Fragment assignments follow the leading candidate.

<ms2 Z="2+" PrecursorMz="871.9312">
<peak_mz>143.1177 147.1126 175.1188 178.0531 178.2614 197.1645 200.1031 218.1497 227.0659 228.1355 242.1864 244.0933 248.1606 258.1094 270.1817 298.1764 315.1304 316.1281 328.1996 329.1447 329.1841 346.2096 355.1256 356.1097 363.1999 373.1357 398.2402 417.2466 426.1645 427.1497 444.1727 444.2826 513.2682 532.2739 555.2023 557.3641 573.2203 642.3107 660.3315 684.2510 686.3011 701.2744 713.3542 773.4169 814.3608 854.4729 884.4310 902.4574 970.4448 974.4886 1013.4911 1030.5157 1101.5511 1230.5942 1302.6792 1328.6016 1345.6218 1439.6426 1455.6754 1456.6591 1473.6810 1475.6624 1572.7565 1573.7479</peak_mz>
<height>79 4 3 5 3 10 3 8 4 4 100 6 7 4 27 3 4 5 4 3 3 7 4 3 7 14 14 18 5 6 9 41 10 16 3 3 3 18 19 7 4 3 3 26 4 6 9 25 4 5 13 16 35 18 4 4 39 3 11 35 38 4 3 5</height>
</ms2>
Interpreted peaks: a1 143.1177, y1 147.1126, AQ internal 200.1031, y2 218.1497, VQ internal 228.1355, a2 242.1864, QD internal 244.0933, QE internal 258.1094, b2 270.1817, QDA internal 315.1304, y3-H2O 328.1996, EAQ internal 329.1447, y3-NH3 329.1841, y3 346.2096, QDE-H2O internal 355.1256, QDE internal 373.1357, b3 398.2402, y4 417.2466, QDEA internal 444.1727, b4 513.2682, y5 532.2739, b5 642.3107, y6 660.3315, b6 713.3542, y7 773.4169, y8 902.4574, b8 970.4448, y9-NH3 1013.4911, y9 1030.5157, y10 1101.5511, y11 1230.5942, y12-NH3 1328.6016, y12 1345.6218, y13-H2O 1455.6754, y13-NH3 1456.6591, y13 1473.6810, y14 1572.7565, y14 iso1 1573.7479
Possible sequences:
- [+57.0215]-LVQDEAQELQDAQAK, 0.80
Observed mass: 1741.848 Da

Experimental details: In terms of species, the sample is from Mus musculus. Experimental condition: strain: EGFP-SSC cell line; material: spermatogonial stem cell lysate; time: 48 h differentiation co-culture; extract: biotin-streptavidin peptide pull-down, on-bead digest. Protease for the digest: trypsin. The experiment used Orbitrap Fusion Lumos as its mass spectrometer. These are deconvoluted peaks, so an ion of higher charge, the precursor included, can appear at its 1+ m/z.